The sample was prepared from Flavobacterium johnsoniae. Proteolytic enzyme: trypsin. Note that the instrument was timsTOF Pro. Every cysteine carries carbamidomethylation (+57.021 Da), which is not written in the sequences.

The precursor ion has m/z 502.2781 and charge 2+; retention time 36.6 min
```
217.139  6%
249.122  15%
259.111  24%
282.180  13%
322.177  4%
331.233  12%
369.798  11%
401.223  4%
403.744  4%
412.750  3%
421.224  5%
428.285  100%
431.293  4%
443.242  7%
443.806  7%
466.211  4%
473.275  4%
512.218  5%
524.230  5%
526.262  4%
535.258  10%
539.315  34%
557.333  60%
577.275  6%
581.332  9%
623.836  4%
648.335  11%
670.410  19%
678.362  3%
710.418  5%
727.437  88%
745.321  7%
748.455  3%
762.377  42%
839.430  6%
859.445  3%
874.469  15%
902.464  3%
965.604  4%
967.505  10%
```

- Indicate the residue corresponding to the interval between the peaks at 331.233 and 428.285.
  The residue mass of proline (P) is 97.053, which matches the gap of 97.052.

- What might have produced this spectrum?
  {"EFGLEPLAK": "very strong"}

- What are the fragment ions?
  249.12 is a2+; 259.11 is b2-H2O+; 282.18 is int. PLA; 331.23 is y3+; 428.29 is y4+; 539.32 is y5-H2O+; 557.33 is y5+; 670.41 is y6+; 727.44 is y7+; 839.43 is b8-H2O+

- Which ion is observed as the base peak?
  m/z 428.285 corresponds to y4+, i.e. the last 4 residues (PLAK), charge 1+.

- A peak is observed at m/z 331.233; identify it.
  The ion y3+ gives the peak at m/z 331.233; it corresponds to the last 3 residues (LAK), charge 1+.

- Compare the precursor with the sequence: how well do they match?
  Compared with the calculated m/z (502.2766), the error amounts to +3.0 ppm.

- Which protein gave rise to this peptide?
  S1 motif domain-containing protein (SAMN05444388_101924, A0A1M5HMM2), residues 117 to 125.